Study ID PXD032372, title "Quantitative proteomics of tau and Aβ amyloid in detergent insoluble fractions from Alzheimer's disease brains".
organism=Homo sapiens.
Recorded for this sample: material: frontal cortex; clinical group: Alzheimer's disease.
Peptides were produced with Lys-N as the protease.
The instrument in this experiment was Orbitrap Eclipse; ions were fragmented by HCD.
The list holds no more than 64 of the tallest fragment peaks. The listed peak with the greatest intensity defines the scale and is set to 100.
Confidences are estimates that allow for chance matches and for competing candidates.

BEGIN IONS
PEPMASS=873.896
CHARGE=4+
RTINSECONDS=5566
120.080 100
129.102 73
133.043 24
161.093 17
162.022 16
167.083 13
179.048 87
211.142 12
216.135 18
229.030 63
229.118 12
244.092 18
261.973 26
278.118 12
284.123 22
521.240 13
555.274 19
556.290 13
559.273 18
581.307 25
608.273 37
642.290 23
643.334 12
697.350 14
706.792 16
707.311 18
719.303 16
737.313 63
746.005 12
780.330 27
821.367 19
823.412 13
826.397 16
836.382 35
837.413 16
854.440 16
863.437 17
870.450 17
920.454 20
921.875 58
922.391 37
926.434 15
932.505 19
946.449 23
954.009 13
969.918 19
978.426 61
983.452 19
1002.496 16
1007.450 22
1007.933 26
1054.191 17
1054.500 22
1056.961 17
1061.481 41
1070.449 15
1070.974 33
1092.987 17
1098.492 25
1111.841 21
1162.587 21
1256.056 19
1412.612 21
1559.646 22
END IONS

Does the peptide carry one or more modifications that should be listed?
Yes - carbamidomethylation on C4, oxidation on M13 and carbamidomethylation on C31.

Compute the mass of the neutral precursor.
Mass (neutral) 3491.555 Da, computed as (m/z − 1.00728) × 4.

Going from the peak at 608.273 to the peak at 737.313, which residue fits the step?
Measured gap 129.040 versus residue mass 129.043: a match to glutamate (E).

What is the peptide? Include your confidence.
KSHC[Carbamidomethyl]IAEVENDEM[Oxidation]PADLPSLAADFVESKDVC[Carbamidomethyl]
P(correct): 99%

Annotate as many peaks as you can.
179.048 y1 | 278.118 y2 | 521.240 y4 | 608.273 y5 | 737.313 y6 | 836.382 y7 | 983.452 y8 | 1098.492 y9 | 216.135 b2 | 697.350 b6 | 826.397 b7 | 1054.500 b9 | 642.290 b11++ | 1412.612 b12 | 1559.646 b13 | 780.330 b13++ | 921.875 b16++ | 978.426 b17++ | 719.303 y6-H2O | 969.918 b17-NH3++ | 1061.481 b19-H2O++ | 229.118 internal-EV | 244.092 internal-EN | 284.123 internal-PAD | 555.274 internal-PSLAAD | 120.080 Imm-F | 133.043 Imm-C(cam)